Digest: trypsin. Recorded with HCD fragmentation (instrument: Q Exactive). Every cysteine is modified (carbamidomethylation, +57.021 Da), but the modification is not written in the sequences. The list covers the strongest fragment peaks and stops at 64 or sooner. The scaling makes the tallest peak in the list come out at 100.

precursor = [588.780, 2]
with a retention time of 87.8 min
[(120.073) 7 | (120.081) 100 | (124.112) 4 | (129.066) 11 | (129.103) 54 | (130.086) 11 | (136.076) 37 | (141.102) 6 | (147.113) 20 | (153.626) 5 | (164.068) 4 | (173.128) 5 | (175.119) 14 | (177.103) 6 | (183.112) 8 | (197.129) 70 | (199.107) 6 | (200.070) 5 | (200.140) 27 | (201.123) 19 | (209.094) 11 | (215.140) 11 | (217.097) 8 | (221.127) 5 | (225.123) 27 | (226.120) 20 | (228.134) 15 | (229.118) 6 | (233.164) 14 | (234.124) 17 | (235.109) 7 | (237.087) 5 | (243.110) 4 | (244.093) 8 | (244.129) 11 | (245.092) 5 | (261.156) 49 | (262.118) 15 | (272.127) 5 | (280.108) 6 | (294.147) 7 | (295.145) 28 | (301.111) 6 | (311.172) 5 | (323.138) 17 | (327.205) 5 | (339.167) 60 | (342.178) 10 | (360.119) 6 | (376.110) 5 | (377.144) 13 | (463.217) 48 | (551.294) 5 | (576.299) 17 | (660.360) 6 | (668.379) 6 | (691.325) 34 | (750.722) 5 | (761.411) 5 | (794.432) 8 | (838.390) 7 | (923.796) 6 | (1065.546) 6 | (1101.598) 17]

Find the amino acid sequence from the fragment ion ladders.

The neutral mass calculated from the precursor m/z 588.780 and charge 2+ is 1175.545 Da.

y series from the C-terminal end, starting value H2O + H+ (19.018):
y1 147.113: +128.095 = K
y2 261.156: +114.043 = N
y4 463.217: +202.061 = a gap that may be A + M, or D + S (this step gives no order)
y5 576.299: +113.082 = L/I
y6 691.325: +115.026 = D
y7 838.390: +147.065 = F
Beyond the last y ion, up to the whole peptide (MH+): 338.16 = a stretch of undetermined residues

b series, reading in from the N-terminus, initial value a proton (1.007):
b 225.123: +224.116 = a stretch of undetermined residues
b 339.167: +114.044 = N

So far the sequence reads (224.116 Da)NFDL(202.061 Da)NK, with masses in place of the unread parts. Leu and Ile weigh the same, so both are written L.

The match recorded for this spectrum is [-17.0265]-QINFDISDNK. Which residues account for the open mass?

- [-17.0265]-QI: calculated 224.116, observed 224.116
- SD: calculated 202.059, observed 202.061
Its calculated mass is 1175.546 Da, and the precursor gives 1175.545.

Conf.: very high
Marked peaks: 147.113: y(1) | 261.156: y(2) | 463.217: y(4) | 576.299: y(5) | 691.325: y(6) | 838.390: y(7) | 225.123: b(2) | 339.167: b(3) | 129.103: y(1)-18 | 130.086: y(1)-17 | 244.129: y(2)-17 | 197.129: a(2) | 311.172: a(3) | 173.128: IS-28 internal | 183.112: IS-18 internal | 200.140: IN-28 internal | 201.123: IS internal | 228.134: IN internal | 229.118: DI internal | 234.124: NF-28 internal | 262.118: NF internal | 377.144: NFD internal | 120.081: Imm-F